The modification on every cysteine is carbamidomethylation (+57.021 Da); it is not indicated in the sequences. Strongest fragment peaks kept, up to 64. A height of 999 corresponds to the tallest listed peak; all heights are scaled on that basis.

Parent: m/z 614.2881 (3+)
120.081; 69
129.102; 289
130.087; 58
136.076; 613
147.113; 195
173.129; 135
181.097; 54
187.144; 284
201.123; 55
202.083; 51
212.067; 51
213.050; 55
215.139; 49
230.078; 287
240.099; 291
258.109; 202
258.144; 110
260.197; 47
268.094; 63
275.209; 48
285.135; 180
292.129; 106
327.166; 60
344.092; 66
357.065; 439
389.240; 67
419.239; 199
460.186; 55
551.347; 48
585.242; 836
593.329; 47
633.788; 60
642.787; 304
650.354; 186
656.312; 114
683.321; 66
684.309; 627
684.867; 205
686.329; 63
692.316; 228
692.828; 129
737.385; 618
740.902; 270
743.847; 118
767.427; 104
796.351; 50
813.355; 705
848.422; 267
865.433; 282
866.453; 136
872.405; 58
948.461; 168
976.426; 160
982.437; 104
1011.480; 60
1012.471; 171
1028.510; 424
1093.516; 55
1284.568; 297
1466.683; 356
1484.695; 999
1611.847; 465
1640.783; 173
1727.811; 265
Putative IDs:
- HFADNVEYQSGGFLEK (almost certain)
Mods: none | Elemental formula: C83H117N21O27 | Theoretical neutral mass: 1839.8428 Da | Precursor mass error: -0.2 ppm | Share of listed intensity explained: 45% | Backbone bonds with an ion: 10 of 15 | Measured neutral mass: 1839.842 Da | Order not shown by the fragments: H1-F2, A3-N5, G12-F13, L14-E15
Fragment ions:
585.242	b5
813.355	b7
684.309	b6
737.385	y7
136.076	Imm-Y
1028.510	y9
129.102	y1-H2O
230.078	internal DN
848.422	y8-NH3
147.113	y1
650.354	y6
285.135	b2
976.426	b8
656.312	a6
258.144	y2-H2O
292.129	internal YQ
120.081	Imm-F
389.240	y3
1011.480	y9-NH3
130.087	y1-NH3
202.083	internal SGG
593.329	y5

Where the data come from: The study covers Spodoptera frugiperda and Trichoplusia ni. Recorded for this sample: strain: High Five; material: cells; extract: tryptic peptides, high pH reversed-phase prefractionated; method: MaxQuant Andromeda peak list, HCD FTMS. Digestion: trypsin. Note that fragments of known charge are reported as if singly charged.